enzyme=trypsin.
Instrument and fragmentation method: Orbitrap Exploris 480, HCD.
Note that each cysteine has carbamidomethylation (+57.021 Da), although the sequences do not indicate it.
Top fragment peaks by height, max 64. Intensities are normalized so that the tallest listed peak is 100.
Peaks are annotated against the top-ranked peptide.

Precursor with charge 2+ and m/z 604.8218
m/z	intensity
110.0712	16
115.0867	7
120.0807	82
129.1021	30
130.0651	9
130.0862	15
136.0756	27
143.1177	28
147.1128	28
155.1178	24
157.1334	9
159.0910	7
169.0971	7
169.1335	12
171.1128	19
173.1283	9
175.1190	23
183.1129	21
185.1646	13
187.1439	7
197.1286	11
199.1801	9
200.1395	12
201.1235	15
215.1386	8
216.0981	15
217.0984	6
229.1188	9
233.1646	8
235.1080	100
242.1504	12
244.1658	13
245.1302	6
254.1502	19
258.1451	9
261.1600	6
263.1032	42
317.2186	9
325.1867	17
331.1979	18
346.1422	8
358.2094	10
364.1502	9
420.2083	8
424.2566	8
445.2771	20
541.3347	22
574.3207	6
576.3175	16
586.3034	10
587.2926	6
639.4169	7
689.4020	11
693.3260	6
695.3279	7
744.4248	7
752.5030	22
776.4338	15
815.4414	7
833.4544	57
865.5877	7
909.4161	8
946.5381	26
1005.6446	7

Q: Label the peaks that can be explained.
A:
a2	235.1080
Imm-F	120.0807
y9	833.4544
b2	263.1032
y1-H2O	129.1021
y1	147.1128
int LG-CO	143.1177
y10	946.5381
int SL-H2O	183.1129
y5	445.2771
int LG	171.1128
y6	576.3175
y1-NH3	130.0862
int SL	201.1235
y8	776.4338
int AGI	242.1504
y7	689.4020
int LGS	258.1451
y3	317.2186
int SL-CO	173.1283
int FL-CO	233.1646
y9-H2O	815.4414
int LM	245.1302
int FL	261.1600

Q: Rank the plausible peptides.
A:
1) DFLGSLMGAGIK - very strong, 99%

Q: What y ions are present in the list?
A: y1, y3, y5, y6, y7, y8, y9 and y10.